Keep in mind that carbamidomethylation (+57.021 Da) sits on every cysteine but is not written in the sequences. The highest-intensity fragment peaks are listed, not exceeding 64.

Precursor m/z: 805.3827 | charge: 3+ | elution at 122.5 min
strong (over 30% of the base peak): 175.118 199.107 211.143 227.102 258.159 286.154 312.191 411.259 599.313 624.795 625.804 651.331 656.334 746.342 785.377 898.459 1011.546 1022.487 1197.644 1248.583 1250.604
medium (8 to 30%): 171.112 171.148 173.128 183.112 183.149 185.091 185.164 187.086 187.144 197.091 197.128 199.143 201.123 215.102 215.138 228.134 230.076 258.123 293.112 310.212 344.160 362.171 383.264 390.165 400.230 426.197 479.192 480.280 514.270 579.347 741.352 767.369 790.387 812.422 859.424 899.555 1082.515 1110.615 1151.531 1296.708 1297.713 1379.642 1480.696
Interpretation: VWYEWAVTEPACSAIHNPAGR (secure)
Modifications: only the fixed ones
Molecular formula: C109H156N30O31S
Theoretical neutral mass: 2413.1273 Da
Share of listed intensity explained: 23%
Bond coverage: 10 of 20
Protein: Protein arginine N-methyltransferase 5 (PRMT5, A0A671X2I3)
Residues: 605-625
Taxon: Sparus aurata
Precursor neutral mass: 2413.126 Da
Stretches of unproven order: V1-W2, Y3-A6, P10-A11, C12-I15, P18-G20
Peaks accounted for:
y1	175.12
a2	258.16
b2	286.15
y4	400.23
WYE internal	479.19
y5	514.27
y12 2+	625.80
y6	651.33
y15 2+	790.39
y10	1082.52
y12	1250.60
y13	1379.64
y14	1480.70
Likely also present: TPLVSVLLEGPPNSGK (2+, m/z 804.45): b2 199.11, b3 312.19, b4 411.26, y6 599.31, y7 656.33, y8 785.38, y9 898.46, y10 1011.55, y11 1110.62, y12 1197.64, y13 1296.71

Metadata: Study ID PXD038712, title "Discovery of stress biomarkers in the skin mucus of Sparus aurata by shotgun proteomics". In terms of species, the sample is from Sparus aurata. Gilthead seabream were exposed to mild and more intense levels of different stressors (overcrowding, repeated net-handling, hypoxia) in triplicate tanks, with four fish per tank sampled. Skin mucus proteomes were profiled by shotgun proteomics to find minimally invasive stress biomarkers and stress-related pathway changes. Recorded for this sample: material: skin mucus; treatment: hypoxia. Enzyme used for proteolysis: trypsin. Instrument used: Q Exactive.